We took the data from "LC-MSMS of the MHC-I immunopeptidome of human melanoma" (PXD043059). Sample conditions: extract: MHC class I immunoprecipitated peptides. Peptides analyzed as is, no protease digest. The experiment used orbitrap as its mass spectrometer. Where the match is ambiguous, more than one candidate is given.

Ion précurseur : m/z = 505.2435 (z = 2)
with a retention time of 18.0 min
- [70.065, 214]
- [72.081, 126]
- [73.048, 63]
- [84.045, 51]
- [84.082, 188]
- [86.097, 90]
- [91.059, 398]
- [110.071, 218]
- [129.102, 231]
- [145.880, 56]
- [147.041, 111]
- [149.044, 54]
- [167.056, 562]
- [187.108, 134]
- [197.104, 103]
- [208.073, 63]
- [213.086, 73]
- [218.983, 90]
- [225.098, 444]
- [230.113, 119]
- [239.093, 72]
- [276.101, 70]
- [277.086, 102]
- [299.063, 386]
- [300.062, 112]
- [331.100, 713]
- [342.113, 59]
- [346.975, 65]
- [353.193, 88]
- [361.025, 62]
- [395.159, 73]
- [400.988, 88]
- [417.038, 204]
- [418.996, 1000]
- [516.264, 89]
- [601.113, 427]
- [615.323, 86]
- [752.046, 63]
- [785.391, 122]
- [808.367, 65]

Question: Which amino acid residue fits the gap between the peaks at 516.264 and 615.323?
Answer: The interval measures 99.059 and matches valine (V), residue mass 99.068.

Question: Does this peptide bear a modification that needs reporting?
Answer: Reportable modification: yes; oxidation on M8.

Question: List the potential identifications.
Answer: SHKYVTQM(ox) (prob. 95%)

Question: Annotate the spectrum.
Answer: 72.081 immonium V | 84.045 immonium Q-NH3 | 84.082 immonium K-NH3 | 110.071 immonium H | 197.104 a2+ | 225.098 b2+ | 230.113 y2-CH4SO+ | 276.101 y2-H2O+ | 277.086 y2-NH3+ | 353.193 b3+ | 395.159 y3+ | 516.264 b4+ | 615.323 b5+ | 785.391 y6+

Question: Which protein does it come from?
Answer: Muscleblind-like protein 1 (MBNL1, Q9NR56), residues 381 to 388.

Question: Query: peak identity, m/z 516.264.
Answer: m/z: 516.264 | Ion: b4+ | Description: the first 4 residues (SHKY), charge 1+